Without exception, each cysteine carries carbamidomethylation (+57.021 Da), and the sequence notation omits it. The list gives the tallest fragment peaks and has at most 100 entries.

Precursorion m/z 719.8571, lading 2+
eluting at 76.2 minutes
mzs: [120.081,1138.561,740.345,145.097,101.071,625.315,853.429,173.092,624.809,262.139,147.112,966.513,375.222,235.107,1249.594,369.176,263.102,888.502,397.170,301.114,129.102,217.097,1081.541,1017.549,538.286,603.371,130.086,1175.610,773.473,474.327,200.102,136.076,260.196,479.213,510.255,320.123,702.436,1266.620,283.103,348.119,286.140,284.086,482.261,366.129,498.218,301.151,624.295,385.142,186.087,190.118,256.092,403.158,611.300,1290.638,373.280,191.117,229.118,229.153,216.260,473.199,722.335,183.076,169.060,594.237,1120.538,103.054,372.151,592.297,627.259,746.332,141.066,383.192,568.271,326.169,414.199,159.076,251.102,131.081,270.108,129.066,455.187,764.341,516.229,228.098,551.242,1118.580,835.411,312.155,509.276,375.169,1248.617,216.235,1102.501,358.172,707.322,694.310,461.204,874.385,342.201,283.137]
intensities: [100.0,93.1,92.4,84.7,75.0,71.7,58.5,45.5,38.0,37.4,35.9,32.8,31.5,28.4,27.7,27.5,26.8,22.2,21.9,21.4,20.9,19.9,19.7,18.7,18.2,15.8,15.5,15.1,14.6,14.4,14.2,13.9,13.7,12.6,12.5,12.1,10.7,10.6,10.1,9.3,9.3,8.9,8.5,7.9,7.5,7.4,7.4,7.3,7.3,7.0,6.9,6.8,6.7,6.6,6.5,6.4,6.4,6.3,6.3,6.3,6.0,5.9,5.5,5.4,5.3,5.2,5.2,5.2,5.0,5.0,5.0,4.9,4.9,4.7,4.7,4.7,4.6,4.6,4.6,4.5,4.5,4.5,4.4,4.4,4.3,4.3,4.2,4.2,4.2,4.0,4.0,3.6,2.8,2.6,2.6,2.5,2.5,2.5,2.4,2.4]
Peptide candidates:
1. TAQGDLIDSYLDK (0.99)
Modifications: none
Monoisotopic mass: 1437.6987 Da
Bond coverage: 11 of 12
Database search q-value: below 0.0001
Source protein: ATP synthase subunit b (atpF, P95785)
Location: 149-161
Organism: Streptococcus mutans
Observed mass: 1437.700 Da
Ions assigned:
101.071 imm(Q)
129.102 y1-H2O
130.086 y1-NH3
136.076 imm(Y)
145.097 a2
147.112 y1
173.092 b2
186.087 internal QG
200.102 internal AQ
229.118 internal DL
251.102 internal SY
262.139 y2
283.137 b3-H2O
286.140 internal GDL
301.114 internal QGD
301.151 b3
342.201 internal DLI
348.119 internal DSY-H2O
358.172 b4
366.129 internal DSY
372.151 internal AQGD
375.222 y3
414.199 internal QGDL
455.187 b5-H2O
473.199 b5
479.213 internal IDSY
538.286 y4
568.271 b6-H2O
624.809 y11-H2O^2
625.315 y5
722.335 y6-H2O
740.345 y6
835.411 y7-H2O
853.429 y7
966.513 y8
1081.541 y9
1138.561 y10
1248.617 y11-H2O
1249.594 y11-NH3
1266.620 y11
Probably co-isolated: FDGTEDAVETIIK, charge 2, m/z 719.36; its peaks: y2 260.196, b2 263.102, b3 320.123, y3 373.280, y4 474.327, y5 603.371, y6 702.436, y7 773.473, y8 888.502, y9 1017.549, y11 1175.610, y12 1290.638

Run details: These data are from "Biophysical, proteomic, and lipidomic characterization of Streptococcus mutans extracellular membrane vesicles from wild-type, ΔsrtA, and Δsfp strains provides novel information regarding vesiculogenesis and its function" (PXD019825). The origin of the sample is Streptococcus mutans serotype C. Digestion of the proteins employed trypsin. These spectra were measured on Q Exactive HF.